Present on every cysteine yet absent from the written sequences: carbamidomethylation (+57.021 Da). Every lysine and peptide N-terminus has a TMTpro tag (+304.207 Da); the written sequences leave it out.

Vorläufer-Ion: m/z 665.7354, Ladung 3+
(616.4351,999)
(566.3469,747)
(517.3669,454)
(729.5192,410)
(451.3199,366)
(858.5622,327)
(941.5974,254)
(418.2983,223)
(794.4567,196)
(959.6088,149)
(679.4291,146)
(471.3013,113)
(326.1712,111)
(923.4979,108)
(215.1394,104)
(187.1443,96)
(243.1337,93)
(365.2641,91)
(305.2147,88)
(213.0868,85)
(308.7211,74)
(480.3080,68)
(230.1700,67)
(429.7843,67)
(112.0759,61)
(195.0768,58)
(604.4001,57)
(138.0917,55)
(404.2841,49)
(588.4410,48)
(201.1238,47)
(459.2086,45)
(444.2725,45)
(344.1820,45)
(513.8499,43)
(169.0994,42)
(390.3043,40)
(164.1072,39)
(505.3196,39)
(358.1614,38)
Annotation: 451.3199 is y1 +K; 566.3469 is y2 +D; 679.4291 is y3 +I; 794.4567 is y4 +D; 923.4979 is y5 +E; 418.2983 is b1 +I; 517.3669 is b2 +V; 616.4351 is b3 +V; 729.5192 is b4 +L; 858.5622 is b5 +E; 959.6088 is b6 +T; 941.5974 is b6-H2O; 390.3043 is a1; 588.4410 is a3; 187.1443 is int(TL-CO); 215.1394 is int(TL); 243.1337 is int(LE); 326.1712 is int(LET-H2O); 344.1820 is int(LET); 358.1614 is int(LED); 459.2086 is int(TLED); 305.2147 is tag ion
Shortlist:
- IVVLETLEDIDK | 0.99
Error: +2.4 ppm
Protein: Reticulocalbin-1 (RCN1, Q15293)
Protein's organism: Homo sapiens

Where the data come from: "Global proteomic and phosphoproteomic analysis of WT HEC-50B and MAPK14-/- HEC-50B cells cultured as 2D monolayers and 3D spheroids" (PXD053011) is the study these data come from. The material is from Homo sapiens. Sample conditions: strain: HEC-50B; material: cells; time: 12 days culture; extract: phosphopeptides (Fe-NTA enrichment); mixed conditions: wild type and MAPK14 knockout, 2D monolayer and 3D spheroid; fraction: 4. Digestion enzyme: trypsin. MS instrument: Orbitrap Exploris 480 | fragmentation: HCD.